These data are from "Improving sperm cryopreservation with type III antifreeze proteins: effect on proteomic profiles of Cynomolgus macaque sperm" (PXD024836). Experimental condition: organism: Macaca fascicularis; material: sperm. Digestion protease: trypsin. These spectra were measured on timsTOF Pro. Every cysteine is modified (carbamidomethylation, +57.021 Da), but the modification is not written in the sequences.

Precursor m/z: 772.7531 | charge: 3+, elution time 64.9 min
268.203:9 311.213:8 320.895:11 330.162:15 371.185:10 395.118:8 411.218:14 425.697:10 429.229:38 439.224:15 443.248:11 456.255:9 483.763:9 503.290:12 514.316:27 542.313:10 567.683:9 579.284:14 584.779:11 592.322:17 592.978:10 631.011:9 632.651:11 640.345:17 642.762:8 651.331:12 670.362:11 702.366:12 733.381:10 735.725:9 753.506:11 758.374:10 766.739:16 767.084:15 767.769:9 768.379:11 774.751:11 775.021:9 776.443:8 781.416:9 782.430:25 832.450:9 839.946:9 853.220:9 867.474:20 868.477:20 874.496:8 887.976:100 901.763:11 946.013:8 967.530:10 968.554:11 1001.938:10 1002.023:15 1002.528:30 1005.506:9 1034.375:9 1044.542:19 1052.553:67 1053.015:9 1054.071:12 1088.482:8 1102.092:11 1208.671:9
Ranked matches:
  LVTDLPNVQQEIVNIHNTLR	99%
Formula: C101H170N30O32
Calculated mass: 2315.2597 Da
Mass error: -9.6 ppm
Measured neutral mass: 2315.237 Da
Interpreted peaks: TDL internal = 330.162, b4-H2O+ = 411.218, b4+ = 429.229, PNVQ internal = 439.224, y4+ = 503.290, a5+ = 514.316, b5+ = 542.313, y5+ = 640.345, p-H2O+++ = 766.739, p-NH3+++ = 767.084, y13++ = 782.430, y7+ = 867.474, y7+ isotope = 868.477, y15++ = 887.976, y17++ = 1002.023, y17++ isotope = 1002.528, y18++ = 1052.553, y19++ = 1102.092, y10+ = 1208.671